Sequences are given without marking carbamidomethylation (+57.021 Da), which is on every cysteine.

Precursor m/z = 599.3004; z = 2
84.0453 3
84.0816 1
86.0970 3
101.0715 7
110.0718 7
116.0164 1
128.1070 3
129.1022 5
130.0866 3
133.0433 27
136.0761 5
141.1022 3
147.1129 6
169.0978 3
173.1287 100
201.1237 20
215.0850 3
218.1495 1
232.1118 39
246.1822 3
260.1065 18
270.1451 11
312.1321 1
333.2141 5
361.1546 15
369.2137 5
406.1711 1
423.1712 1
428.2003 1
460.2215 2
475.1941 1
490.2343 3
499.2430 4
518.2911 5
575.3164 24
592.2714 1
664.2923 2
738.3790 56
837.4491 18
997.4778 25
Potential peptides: {"TVCVYGGQSVK": "confident"}
PTMs: only the fixed ones
Formula: C51H84N14O17S
Calculated mass: 1196.5860 Da
Explained intensity: 90%
Bonds covered: 8 of 10
Neutral mass: 1196.586 Da
Stretches of unproven order: T1-V2, G7-Q8
Annotated peaks: 84.0453 = Imm-Q-NH3, 84.0816 = Imm-K-NH3, 101.0715 = Imm-Q, 129.1022 = y1-H2O, 130.0866 = y1-NH3, 133.0433 = Imm-C(cam), 136.0761 = Imm-Y, 147.1129 = y1, 173.1287 = a2, 201.1237 = b2, 232.1118 = int(VC-CO), 246.1822 = y2, 260.1065 = int(VC), 333.2141 = y3, 361.1546 = b3, 406.1711 = int(YGGQ), 423.1712 = int(CVY), 460.2215 = b4, 490.2343 = y9-H2O²⁺, 499.2430 = y9²⁺, 518.2911 = y5, 575.3164 = y6, 738.3790 = y7, 837.4491 = y8, 997.4778 = y9

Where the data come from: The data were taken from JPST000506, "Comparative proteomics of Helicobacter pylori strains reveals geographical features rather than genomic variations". Sample details: organism: Helicobacter pylori. Peptides were generated by digestion with trypsin.